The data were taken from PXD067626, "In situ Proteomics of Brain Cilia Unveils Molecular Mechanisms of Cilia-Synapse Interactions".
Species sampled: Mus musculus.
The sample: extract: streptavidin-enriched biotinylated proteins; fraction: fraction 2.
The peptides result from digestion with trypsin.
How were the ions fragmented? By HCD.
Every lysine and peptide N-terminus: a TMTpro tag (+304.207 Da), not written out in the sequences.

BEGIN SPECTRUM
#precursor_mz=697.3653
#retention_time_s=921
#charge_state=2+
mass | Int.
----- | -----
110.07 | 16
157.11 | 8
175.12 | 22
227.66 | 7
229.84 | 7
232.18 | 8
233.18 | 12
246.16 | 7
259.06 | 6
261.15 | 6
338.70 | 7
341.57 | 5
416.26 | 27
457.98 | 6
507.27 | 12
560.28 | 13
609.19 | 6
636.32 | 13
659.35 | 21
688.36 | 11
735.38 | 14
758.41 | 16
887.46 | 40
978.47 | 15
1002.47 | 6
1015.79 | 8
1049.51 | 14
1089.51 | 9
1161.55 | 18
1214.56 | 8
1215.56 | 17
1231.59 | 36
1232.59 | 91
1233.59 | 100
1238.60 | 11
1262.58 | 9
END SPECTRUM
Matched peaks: 175.12 y1 +R | 416.26 y4 +ALG | 659.35 y7 +GGE | 758.41 y8 +V | 887.46 y9 +E | 507.27 b2 +SD | 636.32 b3 +E | 735.38 b4 +V | 978.47 b7 +GGE | 1049.51 b8 +A | 157.11 y1-18 | 688.36 prec-18^2+
Proposed peptide: SDEVGGEALGR (near certain, 99%)
Modifications: only the fixed ones
Molecular formula: C51[13C]7H97N15[15N]2O22
Calculated mass: 1392.7170 Da
Share of listed intensity explained: 34%
Backbone bonds with an ion: 6 of 10
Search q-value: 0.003
Stretches of unproven order: S1-D2, G5-E7, L9-G10